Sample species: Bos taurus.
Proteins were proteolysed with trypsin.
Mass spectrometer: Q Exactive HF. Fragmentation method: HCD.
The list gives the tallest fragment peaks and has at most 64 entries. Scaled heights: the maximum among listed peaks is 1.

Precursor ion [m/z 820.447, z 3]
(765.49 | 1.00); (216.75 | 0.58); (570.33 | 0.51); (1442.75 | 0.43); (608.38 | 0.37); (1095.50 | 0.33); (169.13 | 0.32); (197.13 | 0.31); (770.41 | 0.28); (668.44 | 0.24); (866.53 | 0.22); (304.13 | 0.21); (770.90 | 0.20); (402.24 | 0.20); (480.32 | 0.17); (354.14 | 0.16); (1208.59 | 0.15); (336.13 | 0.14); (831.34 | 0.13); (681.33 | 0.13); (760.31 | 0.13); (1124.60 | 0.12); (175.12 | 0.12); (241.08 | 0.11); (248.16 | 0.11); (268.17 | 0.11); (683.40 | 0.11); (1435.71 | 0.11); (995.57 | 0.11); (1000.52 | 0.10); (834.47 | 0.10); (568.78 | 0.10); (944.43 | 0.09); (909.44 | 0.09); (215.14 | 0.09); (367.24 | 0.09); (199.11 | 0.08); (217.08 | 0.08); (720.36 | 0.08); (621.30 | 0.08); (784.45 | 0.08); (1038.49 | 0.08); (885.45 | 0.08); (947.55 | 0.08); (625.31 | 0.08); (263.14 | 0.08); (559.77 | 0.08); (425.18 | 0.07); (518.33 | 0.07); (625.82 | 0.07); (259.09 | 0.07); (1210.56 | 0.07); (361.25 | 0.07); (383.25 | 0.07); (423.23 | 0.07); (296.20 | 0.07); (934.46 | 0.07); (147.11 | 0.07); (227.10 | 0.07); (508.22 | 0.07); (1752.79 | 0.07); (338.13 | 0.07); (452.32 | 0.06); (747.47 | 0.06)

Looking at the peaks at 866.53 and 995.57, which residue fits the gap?
Gap 129.04: glutamate (E), residue mass 129.04.

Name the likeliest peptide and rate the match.
  APVVLQPELTASEEETPPPLLTK (0.99)

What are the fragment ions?
147.11: y1; 248.16: y2; 268.17: b3; 296.20: internal PVV; 361.25: y3; 367.24: b4; 383.25: y7++; 452.32: a5; 480.32: b5; 518.33: internal PPPLL; 608.38: b6; 668.44: y6; 747.47: y7-H2O; 765.49: y7; 834.47: b8; 866.53: y8; 947.55: b9; 995.57: y9
Further peaks fit a co-eluting peptide: ESHATLVFHNLLGEIDQQYSR [z=3] - 175.12: y1; 217.08: b2; 354.14: b3; 425.18: b4; 885.45: b8; 909.44: y7; 1038.49: y8; 1095.50: y9; 1208.59: y10; 1435.71: y12